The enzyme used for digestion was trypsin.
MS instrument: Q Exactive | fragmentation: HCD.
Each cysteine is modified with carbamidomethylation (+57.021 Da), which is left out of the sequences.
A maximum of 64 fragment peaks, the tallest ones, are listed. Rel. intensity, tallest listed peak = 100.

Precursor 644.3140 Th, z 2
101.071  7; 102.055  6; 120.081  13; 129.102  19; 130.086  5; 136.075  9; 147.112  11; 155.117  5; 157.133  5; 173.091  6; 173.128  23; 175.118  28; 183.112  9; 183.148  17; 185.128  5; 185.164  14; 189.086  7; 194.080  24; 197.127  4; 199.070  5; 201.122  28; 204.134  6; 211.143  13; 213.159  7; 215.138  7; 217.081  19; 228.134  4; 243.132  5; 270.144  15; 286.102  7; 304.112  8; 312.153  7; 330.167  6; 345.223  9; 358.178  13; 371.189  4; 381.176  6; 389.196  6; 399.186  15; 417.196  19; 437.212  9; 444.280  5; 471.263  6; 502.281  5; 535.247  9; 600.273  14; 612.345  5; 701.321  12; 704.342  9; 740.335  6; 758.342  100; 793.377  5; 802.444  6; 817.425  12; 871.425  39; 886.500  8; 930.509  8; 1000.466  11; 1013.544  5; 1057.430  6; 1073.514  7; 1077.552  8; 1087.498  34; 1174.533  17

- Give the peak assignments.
  175.118 → y1
437.212 → y3
600.273 → y4
701.321 → y5
758.342 → y6
871.425 → y7
1000.466 → y8
1087.498 → y9
1174.533 → y10
201.122 → b2
417.196 → b4
740.335 → y6-H2O
535.247 → y9-H2O(2+)
183.112 → b2-H2O
270.144 → b3-H2O
399.186 → b4-H2O
173.128 → a2
189.086 → int. SE-CO
199.070 → int. SE-H2O
215.138 → int. EI-CO
217.081 → int. SE
243.132 → int. EI
286.102 → int. SSE-H2O
304.112 → int. SSE
312.153 → int. SEI-H2O
330.167 → int. SEI
102.055 → imm. E
120.081 → imm. F
136.075 → imm. Y

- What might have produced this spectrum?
  1) LSSEIGTYFDR | 99%